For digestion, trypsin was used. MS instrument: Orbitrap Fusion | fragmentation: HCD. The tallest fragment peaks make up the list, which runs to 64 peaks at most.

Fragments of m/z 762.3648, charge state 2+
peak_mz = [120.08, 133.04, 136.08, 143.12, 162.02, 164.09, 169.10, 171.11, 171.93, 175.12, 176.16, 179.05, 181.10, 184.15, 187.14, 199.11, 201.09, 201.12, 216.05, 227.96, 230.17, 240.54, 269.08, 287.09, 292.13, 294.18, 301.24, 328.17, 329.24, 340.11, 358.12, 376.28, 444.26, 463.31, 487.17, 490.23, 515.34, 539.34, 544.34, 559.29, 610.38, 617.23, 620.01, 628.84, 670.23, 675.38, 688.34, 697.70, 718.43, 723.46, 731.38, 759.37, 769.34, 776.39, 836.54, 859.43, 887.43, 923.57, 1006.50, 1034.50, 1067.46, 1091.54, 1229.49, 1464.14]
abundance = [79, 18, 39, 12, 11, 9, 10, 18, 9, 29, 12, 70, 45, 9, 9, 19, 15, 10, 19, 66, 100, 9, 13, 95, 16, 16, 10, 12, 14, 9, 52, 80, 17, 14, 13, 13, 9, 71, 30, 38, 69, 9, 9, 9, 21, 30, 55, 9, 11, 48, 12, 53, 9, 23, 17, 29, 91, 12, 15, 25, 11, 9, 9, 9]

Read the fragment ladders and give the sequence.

Converting the precursor at m/z 762.3648 (2+) to neutral mass gives 1522.715 Da.

In the y series, reading runs from the C-terminus and begins at water plus a proton (19.018):
y1 179.05: +160.03 = C(+57.02)
y2 292.13: +113.08 = L/I
y4 490.23: +198.10 = perhaps P + T (order unknown)
Gap from the last y ion to MH+: 1033.49 = an unassigned stretch

From a start of one proton (1.007), the b ions read from the N-terminal end:
b1 329.24: +328.23 = V with the terminal +229.16
b2 444.26: +115.02 = D
b3 559.29: +115.03 = D
b4 688.34: +129.05 = E
b5 759.37: +71.03 = A
b6 887.43: +128.06 = Q
b7 1034.50: +147.07 = F

These singly charged ions give only part of the sequence: (+229.16)-VDDEAQF(198.10 Da)LC(+57.02). L = Leu or Ile.

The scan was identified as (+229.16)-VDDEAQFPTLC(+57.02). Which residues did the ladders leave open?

198.10: PT, 198.100 by calculation
Its calculated mass is 1522.718 Da, and the precursor gives 1522.715.

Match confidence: confident, 99%
Peak assignments: 120.08 F immonium | 133.04 C(cam) immonium | 179.05 y1 | 230.17 cleaved tag | 292.13 y2 | 301.24 a1 | 329.24 b1 | 444.26 b2 | 490.23 y4 | 559.29 b3 | 688.34 b4 | 731.38 a5 | 759.37 b5 | 859.43 a6 | 887.43 b6 | 1006.50 a7 | 1034.50 b7